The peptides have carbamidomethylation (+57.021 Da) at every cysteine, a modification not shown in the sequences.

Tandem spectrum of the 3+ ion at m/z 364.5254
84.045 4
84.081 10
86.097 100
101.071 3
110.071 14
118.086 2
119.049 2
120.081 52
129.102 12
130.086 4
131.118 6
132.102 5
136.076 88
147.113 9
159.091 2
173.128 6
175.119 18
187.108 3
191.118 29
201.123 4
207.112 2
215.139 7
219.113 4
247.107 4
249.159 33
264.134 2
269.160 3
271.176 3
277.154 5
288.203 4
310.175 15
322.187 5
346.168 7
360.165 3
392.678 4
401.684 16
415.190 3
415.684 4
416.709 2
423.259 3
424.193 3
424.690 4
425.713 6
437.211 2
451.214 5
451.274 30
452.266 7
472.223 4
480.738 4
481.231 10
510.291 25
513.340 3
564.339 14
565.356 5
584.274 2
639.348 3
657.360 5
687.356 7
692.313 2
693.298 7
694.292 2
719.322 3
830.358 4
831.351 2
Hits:
1. LQYFRDHI (25%)
2. another sequence or form (75%)
Neutral mass: 1090.554 Da
Identified fragments:
84.045 4 imm. Q-17
84.081 10 n/a
86.097 100 imm. L/I
101.071 3 imm. Q
110.071 14 imm. H
118.086 2 n/a
119.049 2 n/a
120.081 52 imm. F
129.102 12 n/a
130.086 4 n/a
131.118 6 n/a
132.102 5 y1
136.076 88 imm. Y
147.113 9 n/a
159.091 2 n/a
173.128 6 n/a
175.119 18 n/a
187.108 3 n/a
191.118 29 n/a
201.123 4 n/a
207.112 2 n/a
215.139 7 n/a
219.113 4 n/a
247.107 4 n/a
249.159 33 n/a
264.134 2 n/a
269.160 3 y2
271.176 3 n/a
277.154 5 n/a
288.203 4 n/a
310.175 15 n/a
322.187 5 n/a
346.168 7 n/a
360.165 3 n/a
392.678 4 n/a
401.684 16 n/a
415.190 3 n/a
415.684 4 n/a
416.709 2 y6-18^2
423.259 3 n/a
424.193 3 n/a
424.690 4 n/a
425.713 6 y6^2
437.211 2 n/a
451.214 5 n/a
451.274 30 n/a
452.266 7 n/a
472.223 4 b7-17^2
480.738 4 b7^2
481.231 10 y7-17^2
510.291 25 n/a
513.340 3 n/a
564.339 14 n/a
565.356 5 n/a
584.274 2 n/a
639.348 3 n/a
657.360 5 n/a
687.356 7 y5
692.313 2 n/a
693.298 7 n/a
694.292 2 n/a
719.322 3 n/a
830.358 4 n/a
831.351 2 n/a

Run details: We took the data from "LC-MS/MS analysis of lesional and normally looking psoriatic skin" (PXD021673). The sample is from Homo sapiens. Sample conditions: material: healthy skin; clinical group: healthy volunteer. The proteins underwent trypsin digestion. These are HCD spectra acquired on Q Exactive.